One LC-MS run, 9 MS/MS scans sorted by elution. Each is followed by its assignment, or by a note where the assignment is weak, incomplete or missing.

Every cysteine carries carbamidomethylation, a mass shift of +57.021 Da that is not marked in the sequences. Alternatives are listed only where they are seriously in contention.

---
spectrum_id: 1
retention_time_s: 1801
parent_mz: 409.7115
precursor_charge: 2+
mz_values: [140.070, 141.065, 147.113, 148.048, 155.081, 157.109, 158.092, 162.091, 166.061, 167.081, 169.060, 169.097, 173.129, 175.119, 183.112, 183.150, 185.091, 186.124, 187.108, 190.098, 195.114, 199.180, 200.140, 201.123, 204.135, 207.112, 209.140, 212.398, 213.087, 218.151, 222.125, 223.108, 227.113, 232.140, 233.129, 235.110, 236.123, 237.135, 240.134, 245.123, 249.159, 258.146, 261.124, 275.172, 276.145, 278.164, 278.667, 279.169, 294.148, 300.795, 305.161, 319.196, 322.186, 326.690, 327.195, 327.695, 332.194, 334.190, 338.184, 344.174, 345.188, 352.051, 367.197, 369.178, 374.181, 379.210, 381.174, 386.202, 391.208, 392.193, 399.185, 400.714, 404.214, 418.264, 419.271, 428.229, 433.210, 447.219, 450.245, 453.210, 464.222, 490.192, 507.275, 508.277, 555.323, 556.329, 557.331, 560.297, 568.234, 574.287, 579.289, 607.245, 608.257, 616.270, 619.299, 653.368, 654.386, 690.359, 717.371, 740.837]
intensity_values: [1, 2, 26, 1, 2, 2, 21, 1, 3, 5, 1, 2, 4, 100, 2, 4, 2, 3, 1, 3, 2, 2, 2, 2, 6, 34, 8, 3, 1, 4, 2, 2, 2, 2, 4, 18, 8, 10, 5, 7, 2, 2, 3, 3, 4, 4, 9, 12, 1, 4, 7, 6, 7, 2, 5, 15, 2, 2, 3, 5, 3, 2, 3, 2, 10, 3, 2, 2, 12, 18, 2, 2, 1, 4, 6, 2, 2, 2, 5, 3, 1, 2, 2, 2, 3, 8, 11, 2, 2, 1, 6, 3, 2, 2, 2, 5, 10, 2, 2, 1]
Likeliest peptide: APAEQFR
Est. probability: 0.90
Chemical formula: C36H55N11O11; Explained intensity: 28%; Precursor neutral mass: 817.408 Da; Stretches of unproven order: A1-P2
Peak assignments:
175.119	y1
322.186	y2
450.245	y3
579.289	y4
169.097	b2
240.134	b3
369.178	b4
157.109	y1-18
158.092	y1-17
305.161	y2-17
222.125	b3-18

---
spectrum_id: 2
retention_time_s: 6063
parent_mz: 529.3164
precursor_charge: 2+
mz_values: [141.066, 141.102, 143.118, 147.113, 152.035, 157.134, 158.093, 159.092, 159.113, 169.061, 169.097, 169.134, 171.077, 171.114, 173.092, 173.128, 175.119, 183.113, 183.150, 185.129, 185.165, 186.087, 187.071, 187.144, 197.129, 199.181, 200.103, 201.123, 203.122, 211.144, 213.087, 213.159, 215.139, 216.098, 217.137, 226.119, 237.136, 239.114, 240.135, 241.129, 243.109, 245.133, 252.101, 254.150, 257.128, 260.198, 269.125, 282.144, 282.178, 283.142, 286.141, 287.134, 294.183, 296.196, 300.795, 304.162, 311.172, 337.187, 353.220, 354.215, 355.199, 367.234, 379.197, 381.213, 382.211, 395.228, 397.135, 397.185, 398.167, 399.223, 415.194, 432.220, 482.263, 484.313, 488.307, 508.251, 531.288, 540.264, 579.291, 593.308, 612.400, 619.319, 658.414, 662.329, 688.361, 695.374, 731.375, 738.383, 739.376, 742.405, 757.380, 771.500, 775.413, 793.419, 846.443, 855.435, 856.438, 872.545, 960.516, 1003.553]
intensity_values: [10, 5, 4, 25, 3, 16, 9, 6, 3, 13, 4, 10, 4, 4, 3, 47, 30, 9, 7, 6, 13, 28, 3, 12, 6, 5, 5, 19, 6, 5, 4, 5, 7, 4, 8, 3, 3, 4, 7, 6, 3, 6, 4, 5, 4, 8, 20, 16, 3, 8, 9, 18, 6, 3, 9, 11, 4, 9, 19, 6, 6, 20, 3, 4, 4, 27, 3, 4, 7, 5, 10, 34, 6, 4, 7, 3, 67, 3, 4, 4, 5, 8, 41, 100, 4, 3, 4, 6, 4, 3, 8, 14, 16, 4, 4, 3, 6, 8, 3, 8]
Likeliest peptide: ANTIGIS[Formyl]LIK
Est. probability: 0.90
Chemical formula: C47H84N12O15; Explained intensity: 19%; Precursor neutral mass: 1056.618 Da; Stretches of unproven order: A1-N2, G5-I6, S7-L8
Peak assignments:
147.113	y1
260.198	y2
488.307	y4
658.414	y6
771.500	y7
872.545	y8
186.087	b2
287.134	b3
169.061	b2-17
269.125	b3-18
382.211	b4-18
158.093	a2

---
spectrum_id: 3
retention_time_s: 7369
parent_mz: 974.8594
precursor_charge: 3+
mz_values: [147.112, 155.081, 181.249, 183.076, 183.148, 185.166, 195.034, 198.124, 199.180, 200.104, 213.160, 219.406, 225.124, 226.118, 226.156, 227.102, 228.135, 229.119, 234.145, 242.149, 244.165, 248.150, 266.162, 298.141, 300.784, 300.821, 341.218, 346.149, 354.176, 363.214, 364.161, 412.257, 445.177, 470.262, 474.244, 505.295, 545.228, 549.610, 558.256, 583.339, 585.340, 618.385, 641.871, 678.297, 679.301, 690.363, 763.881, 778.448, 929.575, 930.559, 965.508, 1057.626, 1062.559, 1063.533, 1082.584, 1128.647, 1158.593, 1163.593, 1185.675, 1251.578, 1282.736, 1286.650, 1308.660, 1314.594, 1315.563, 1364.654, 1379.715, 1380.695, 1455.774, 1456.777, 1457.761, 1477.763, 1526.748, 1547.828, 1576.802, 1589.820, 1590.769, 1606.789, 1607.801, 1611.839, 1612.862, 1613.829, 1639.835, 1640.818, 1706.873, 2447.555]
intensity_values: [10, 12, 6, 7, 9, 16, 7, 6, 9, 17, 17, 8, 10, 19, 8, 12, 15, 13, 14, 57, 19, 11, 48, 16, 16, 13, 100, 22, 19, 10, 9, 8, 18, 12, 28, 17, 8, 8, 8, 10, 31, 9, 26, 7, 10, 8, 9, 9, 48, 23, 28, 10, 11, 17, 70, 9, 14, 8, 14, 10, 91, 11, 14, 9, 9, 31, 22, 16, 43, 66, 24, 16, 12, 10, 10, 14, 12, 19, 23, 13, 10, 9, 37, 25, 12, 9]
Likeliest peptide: VLVQVREEEPEAM[Oxidation]LPGAQPTLISAISK picked at isotope +1
Est. probability: 0.98
Chemical formula: C128H217N33O42S; Explained intensity: 39%; Precursor neutral mass: 2921.556 Da (M+1 peak); Stretches of unproven order: V1-L2, V3-E9, P10-A12, P19-L21, S23-I25
Peak assignments:
147.112	y1
234.145	y2
505.295	y5
618.385	y6
929.575	y9
1057.626	y10
1128.647	y11
1185.675	y12
1282.736	y13
641.871	y13^2+
213.160	b2
1082.584	b9
1379.715	b12
690.363	b12^2+
1526.748	b13
763.881	b13^2+
1639.835	b14
185.166	a2
1611.839	a14
226.118	internal PGA
298.141	internal PEA
341.218	internal LVQ
354.176	internal PGAQ
445.177	internal PEAM[Oxidation]
558.256	internal PEAM[Oxidation]L

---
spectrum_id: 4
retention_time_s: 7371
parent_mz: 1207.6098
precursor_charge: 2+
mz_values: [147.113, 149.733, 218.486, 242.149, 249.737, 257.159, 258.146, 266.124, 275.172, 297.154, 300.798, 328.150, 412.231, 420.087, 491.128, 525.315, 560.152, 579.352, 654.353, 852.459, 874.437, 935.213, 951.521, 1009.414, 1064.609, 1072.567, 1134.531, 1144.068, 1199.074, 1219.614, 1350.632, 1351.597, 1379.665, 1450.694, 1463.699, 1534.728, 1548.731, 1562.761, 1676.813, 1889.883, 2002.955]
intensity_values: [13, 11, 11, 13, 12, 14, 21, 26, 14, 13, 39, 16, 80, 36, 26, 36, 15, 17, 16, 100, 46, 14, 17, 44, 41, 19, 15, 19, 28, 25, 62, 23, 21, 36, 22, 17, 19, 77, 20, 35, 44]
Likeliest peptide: AGGLATTGNEDILDIVPTEIHQK + a sodium ion in place of a proton (+21.982 Da) (site open)
Est. probability: 0.40
Precursor neutral mass: 2413.205 Da
Peak assignments:
147.113	y1
275.172	y2
412.231	y3
525.315	y4
654.353	y5
852.459	y7
951.521	y8
1064.609	y9
1009.414	b11
1350.632	b14
1463.699	b15
1562.761	b16
1889.883	b19
2002.955	b20
257.159	y2-18
258.146	y2-17
242.149	internal GLA
266.124	internal HQ
328.150	internal PTE

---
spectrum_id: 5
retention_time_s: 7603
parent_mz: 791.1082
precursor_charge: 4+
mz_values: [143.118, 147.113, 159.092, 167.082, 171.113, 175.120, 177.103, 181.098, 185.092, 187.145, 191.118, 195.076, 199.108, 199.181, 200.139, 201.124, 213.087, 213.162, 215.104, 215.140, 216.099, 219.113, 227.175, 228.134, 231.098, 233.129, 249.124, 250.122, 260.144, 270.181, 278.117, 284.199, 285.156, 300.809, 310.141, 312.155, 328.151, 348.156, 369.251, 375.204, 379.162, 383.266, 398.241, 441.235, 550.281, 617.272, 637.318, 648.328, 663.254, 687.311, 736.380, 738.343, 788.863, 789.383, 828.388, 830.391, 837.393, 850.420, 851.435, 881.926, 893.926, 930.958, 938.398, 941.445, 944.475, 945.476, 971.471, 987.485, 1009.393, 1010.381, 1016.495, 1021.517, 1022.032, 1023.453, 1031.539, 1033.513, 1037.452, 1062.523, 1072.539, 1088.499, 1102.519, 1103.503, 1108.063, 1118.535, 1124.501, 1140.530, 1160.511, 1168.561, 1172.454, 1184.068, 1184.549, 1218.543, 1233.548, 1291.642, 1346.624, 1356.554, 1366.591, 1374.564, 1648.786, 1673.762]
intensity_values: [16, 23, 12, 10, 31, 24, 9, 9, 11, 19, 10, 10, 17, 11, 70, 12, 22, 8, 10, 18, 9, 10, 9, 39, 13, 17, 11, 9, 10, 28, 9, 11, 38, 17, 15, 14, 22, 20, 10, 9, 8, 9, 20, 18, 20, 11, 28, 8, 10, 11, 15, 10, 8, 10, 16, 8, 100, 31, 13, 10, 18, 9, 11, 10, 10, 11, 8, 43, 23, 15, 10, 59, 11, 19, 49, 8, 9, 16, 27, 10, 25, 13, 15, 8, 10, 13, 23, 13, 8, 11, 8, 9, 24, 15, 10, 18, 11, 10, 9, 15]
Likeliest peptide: MKENCMTNYTTIPTEIMDHNVSPFMR picked at isotope +1
Est. probability: 0.99
Chemical formula: C133H210N36O43S5; Explained intensity: 33%; Precursor neutral mass: 3160.404 Da (M+1 peak); Stretches of unproven order: M1-K2, E3-C5, T7-N8, P23-M25
Peak assignments:
175.120	y1
550.281	y4
637.318	y5
736.380	y6
850.420	y7
987.485	y8
1102.519	y9
1233.548	y10
617.272	y10^2+
1346.624	y11
738.343	y12^2+
788.863	y13^2+
1673.762	y14
837.393	y14^2+
893.926	y15^2+
944.475	y16^2+
1184.068	y20^2+
260.144	b2
663.254	b5
1009.393	b8
1172.454	b9
1374.564	b11
828.388	y14-18^2+
1356.554	b11-18
310.141	internal PTE-18
328.151	internal PTE
379.162	internal TNY
441.235	internal IPTE

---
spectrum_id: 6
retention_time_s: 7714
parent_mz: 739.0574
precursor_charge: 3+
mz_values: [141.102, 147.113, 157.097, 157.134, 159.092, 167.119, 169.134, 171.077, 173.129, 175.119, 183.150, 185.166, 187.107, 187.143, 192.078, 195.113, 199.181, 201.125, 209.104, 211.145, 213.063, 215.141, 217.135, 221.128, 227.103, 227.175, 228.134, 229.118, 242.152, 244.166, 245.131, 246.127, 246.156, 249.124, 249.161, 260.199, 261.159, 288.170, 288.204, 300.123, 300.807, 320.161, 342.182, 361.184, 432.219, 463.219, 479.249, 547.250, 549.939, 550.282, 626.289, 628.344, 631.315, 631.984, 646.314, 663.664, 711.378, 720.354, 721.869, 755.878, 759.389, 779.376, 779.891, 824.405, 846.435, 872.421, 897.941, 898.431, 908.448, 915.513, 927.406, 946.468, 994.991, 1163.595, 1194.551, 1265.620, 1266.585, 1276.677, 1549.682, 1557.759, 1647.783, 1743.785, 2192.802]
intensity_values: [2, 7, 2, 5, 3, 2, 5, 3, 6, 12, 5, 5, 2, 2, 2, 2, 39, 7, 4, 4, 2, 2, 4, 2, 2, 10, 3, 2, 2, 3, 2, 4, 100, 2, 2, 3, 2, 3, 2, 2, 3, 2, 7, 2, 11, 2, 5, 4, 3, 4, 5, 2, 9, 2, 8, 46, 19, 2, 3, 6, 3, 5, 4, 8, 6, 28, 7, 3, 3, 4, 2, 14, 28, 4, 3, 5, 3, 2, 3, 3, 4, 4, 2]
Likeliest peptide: no reliable match
Precursor neutral mass: 2214.150 Da

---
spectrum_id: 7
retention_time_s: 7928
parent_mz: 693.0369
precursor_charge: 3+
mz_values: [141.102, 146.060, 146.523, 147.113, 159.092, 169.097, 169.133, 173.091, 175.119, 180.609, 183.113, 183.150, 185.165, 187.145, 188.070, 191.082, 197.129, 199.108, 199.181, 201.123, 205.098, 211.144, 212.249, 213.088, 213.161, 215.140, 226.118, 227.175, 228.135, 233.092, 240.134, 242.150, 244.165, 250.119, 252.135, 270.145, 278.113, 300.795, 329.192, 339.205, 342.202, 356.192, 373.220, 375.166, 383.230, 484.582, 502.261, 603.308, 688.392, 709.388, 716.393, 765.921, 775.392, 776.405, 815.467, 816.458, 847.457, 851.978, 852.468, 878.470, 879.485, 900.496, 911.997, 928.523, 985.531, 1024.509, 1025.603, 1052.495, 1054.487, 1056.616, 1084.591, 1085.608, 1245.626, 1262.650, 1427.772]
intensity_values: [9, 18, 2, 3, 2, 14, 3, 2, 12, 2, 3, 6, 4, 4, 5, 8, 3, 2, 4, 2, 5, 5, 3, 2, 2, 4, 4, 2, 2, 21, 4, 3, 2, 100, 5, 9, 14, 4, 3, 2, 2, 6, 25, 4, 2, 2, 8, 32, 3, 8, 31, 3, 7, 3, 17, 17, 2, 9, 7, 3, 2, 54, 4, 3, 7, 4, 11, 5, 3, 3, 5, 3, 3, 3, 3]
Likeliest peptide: NYPATIIQEPLVLTEPTR with a sodium ion in place of a proton (+21.982 Da) (unlocalised)
Est. probability: 0.90
Precursor neutral mass: 2076.089 Da
Peak assignments:
175.119	y1
373.220	y3
502.261	y4
603.308	y5
716.393	y6
815.467	y7
1025.603	y9
709.388	y12^2+
765.921	y13^2+
816.458	y14^2+
851.978	y15^2+
900.496	y16^2+
278.113	b2
375.166	b3
1052.495	b9
1262.650	b11
356.192	y3-17
1245.626	b11-17
250.119	a2
1024.509	a9
141.102	internal PA-28
169.097	internal PA
173.091	internal AT
183.150	internal PL-28
185.165	internal LV-28
187.145	internal TI-28
197.129	internal TI-18
199.108	internal PT
199.181	internal II-28
211.144	internal PL
213.161	internal LV
215.140	internal TI
227.175	internal II
242.150	internal IQ
252.135	internal PAT-18
270.145	internal PAT
383.230	internal PATI

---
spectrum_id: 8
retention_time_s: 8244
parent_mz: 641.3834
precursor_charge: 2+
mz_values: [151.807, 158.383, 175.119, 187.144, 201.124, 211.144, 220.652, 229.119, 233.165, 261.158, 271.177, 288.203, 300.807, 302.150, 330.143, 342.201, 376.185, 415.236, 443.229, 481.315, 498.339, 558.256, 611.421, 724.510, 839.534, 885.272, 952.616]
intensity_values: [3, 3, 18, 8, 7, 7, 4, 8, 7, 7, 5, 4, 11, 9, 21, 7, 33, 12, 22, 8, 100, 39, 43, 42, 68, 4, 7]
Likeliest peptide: [Glu->pyro-Glu]-EAFLDLLPLIR
Est. probability: 0.75
Precursor neutral mass: 1280.752 Da
Peak assignments:
175.119	y1
288.203	y2
498.339	y4
611.421	y5
724.510	y6
839.534	y7
952.616	y8
330.143	b3
443.229	b4
558.256	b5
271.177	y2-17
481.315	y4-17
302.150	a3
415.236	a4
201.124	internal LD-28
211.144	internal LP
229.119	internal LD
233.165	internal FL-28
261.158	internal FL
342.201	internal LDL
376.185	internal FLD

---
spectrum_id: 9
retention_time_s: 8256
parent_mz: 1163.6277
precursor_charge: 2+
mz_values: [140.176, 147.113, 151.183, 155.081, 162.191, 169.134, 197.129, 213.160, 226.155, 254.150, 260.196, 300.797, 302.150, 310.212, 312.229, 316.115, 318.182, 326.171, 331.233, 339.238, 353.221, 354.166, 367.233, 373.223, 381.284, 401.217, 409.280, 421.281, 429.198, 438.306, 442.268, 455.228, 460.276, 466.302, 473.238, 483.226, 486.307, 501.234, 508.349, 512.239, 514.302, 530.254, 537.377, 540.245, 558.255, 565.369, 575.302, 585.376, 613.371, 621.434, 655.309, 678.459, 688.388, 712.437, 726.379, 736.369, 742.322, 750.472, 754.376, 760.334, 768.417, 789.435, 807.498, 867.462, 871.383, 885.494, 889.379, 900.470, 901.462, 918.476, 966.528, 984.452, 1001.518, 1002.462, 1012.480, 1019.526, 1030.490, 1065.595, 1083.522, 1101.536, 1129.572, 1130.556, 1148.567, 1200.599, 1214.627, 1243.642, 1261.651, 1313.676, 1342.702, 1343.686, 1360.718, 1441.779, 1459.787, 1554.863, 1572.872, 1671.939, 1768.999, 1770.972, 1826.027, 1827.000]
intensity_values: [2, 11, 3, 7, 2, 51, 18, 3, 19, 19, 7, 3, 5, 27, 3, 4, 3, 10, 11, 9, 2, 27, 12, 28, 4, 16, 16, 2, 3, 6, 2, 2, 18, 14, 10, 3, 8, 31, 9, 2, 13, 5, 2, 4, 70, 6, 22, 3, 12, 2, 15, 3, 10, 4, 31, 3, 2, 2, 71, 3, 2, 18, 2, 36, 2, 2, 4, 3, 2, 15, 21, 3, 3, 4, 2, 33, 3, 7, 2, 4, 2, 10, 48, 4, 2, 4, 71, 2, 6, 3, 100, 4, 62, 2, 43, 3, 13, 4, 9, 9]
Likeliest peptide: [Glu->pyro-Glu]-EEIFGPVLVVLETETLDEAIK
Est. probability: 0.75
Precursor neutral mass: 2325.241 Da
Peak assignments:
147.113	y1
260.196	y2
331.233	y3
460.276	y4
575.302	y5
688.388	y6
789.435	y7
918.476	y8
1019.526	y9
1148.567	y10
1261.651	y11
1360.718	y12
1459.787	y13
1572.872	y14
1671.939	y15
1768.999	y16
1826.027	y17
354.166	b3
501.234	b4
558.255	b5
655.309	b6
754.376	b7
867.462	b8
966.528	b9
1065.595	b10
442.268	y4-18
900.470	y8-18
1001.518	y9-18
1130.556	y10-18
1243.642	y11-18
1342.702	y12-18
1343.686	y12-17
1441.779	y13-18
1554.863	y14-18
483.226	b4-18
540.245	b5-18
736.369	b7-18
326.171	a3
473.238	a4
726.379	a7
155.081	internal GP
169.134	internal PV-28
197.129	internal PV
213.160	internal VL
254.150	internal GPV
302.150	internal FGP
310.212	internal PVL
312.229	internal VLV
316.115	internal DEA
318.182	internal IFG
367.233	internal GPVL
401.217	internal FGPV
409.280	internal PVLV
429.198	internal LDEA
508.349	internal PVLVV
621.434	internal PVLVVL

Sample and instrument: Taxon: Rattus norvegicus. The sample: strain: Sprague-Dawley; material: liver; treatment: none (standard diet alone); dose: 0 mg/kg body weight; medium: standard diet; time: 12 weeks. Protease for the digest: trypsin. Recorded with HCD fragmentation (instrument: Q Exactive).